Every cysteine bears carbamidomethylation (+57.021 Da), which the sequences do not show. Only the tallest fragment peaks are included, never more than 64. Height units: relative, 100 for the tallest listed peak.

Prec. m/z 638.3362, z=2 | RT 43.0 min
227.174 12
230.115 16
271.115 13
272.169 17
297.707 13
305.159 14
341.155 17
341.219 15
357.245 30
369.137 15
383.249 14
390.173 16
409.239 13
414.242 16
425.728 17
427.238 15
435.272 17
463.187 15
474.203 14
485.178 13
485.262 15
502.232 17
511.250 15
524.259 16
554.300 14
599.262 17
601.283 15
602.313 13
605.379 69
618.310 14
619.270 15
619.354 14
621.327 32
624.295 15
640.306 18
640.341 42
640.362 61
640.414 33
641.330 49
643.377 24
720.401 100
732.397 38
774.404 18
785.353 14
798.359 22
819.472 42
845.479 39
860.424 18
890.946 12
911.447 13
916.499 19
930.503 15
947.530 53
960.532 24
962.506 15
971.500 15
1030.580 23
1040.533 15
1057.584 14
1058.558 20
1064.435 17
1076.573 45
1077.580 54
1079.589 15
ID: AQEQVDFIIGR, probability 99%
Mods: none
Formula: C56H90N16O18
Precursor mass error: -3.2 ppm
Intensity explained: 27%
Bonds covered: 5 of 10
Observed mass: 1274.658 Da
Residues whose order the peaks leave open: A1-Q2, F7-R11
Fragment annotation: 605.379 (y5), 720.401 (y6), 819.472 (y7), 947.530 (y8), 1076.573 (y9), 930.503 (y8-NH3), 1058.558 (y9-H2O), 1077.580 (y9 13C)

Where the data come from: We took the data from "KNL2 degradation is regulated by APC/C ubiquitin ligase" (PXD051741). Source organism: Arabidopsis thaliana. The sample: extract: IgG bead affinity purification, in-gel tryptic digest. Peptides were produced with trypsin as the protease. The data come from maXis.